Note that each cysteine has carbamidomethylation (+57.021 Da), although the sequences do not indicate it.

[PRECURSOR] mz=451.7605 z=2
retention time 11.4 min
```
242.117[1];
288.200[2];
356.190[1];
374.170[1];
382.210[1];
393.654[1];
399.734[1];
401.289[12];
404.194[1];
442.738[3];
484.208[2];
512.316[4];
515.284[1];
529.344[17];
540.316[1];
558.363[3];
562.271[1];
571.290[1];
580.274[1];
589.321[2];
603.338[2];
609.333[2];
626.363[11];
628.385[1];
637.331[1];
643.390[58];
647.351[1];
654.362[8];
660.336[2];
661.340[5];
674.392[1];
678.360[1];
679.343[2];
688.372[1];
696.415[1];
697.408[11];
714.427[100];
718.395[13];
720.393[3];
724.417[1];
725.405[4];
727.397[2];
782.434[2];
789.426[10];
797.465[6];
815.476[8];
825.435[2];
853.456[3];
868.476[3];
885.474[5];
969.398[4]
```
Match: STANQLLR [high]
Elemental formula: C37H67N13O13; Calculated mass: 901.4981 Da; Error: +9.2 ppm; Matched intensity: 70%; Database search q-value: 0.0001; Order taken from the database: L7-R8
Interpreted peaks:
mz,ion
288.200,y2
401.289,y3
529.344,y4
643.390,y5
714.427,y6
815.476,y7
374.170,b4
512.316,y4-NH3
626.363,y5-NH3
697.408,y6-NH3
797.465,y7-H2O
399.734,y7-NH3(2+)
242.117,b3-H2O
484.208,b5-H2O

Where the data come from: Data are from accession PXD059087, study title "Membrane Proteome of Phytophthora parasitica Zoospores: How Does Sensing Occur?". Organism(s): Phytophthora nicotianae. The sample: material: zoospore flagella membrane fraction; time: zoospore stage; medium: V8 liquid medium, then 2% water agar for 7 days, zoospores released in water; extract: membrane-enriched (Mem-PER), SDS-PAGE gel band in-gel tryptic digest. Protease used: trypsin. The peptides were measured on timsTOF Pro.